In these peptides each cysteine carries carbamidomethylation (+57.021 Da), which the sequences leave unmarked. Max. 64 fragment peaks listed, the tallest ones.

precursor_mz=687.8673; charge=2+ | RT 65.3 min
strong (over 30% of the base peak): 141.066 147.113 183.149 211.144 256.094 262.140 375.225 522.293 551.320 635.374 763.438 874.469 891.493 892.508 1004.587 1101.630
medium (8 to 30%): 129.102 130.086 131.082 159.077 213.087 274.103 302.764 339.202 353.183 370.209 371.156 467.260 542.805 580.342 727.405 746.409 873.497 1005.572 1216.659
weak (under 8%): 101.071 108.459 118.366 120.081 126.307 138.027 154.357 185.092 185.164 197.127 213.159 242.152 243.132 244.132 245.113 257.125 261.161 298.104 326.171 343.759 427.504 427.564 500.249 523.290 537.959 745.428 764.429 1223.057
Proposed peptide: ASDPIQQLFLDK
Conf.: almost certain, 99%
Also possible: nothing close
Molecular formula: C62H99N15O20 | Monoisotopic mass: 1373.7191 Da | Precursor mass error: +0.7 ppm | Intensity explained: 83% | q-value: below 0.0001 | Order not fixed by the main ion series: A1-S2
Annotated peaks:
147.11: y1 +K
262.14: y2 +D
375.23: y3 +L
522.29: y4 +F
635.37: y5 +L
763.44: y6 +Q
891.49: y7 +Q
1004.59: y8 +I
1101.63: y9 +P
551.32: y9^2
1216.66: y10 +D
159.08: b2 +AS
274.10: b3 +D
371.16: b4 +P
129.10: y1-H2O
130.09: y1-NH3
244.13: y2-H2O
245.11: y2-NH3
745.43: y6-H2O
746.41: y6-NH3
874.47: y7-NH3
542.81: y9-NH3^2
141.07: b2-H2O
256.09: b3-H2O
131.08: a2
183.15: internal PI-CO
185.09: internal DP-CO
211.14: internal PI
213.09: internal DP
242.15: internal IQ
257.13: internal QQ
261.16: internal LF
326.17: internal DPI
339.20: internal PIQ
370.21: internal IQQ
467.26: internal PIQQ
101.07: immonium Q
120.08: immonium F

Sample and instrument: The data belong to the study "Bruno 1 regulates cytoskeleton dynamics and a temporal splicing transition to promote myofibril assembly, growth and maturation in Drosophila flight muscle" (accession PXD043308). The sample material stems from Drosophila melanogaster. Recorded for this sample: material: flight muscle. Proteolysis: trypsin. Mass spectrometer Q Exactive HF, fragmentation HCD.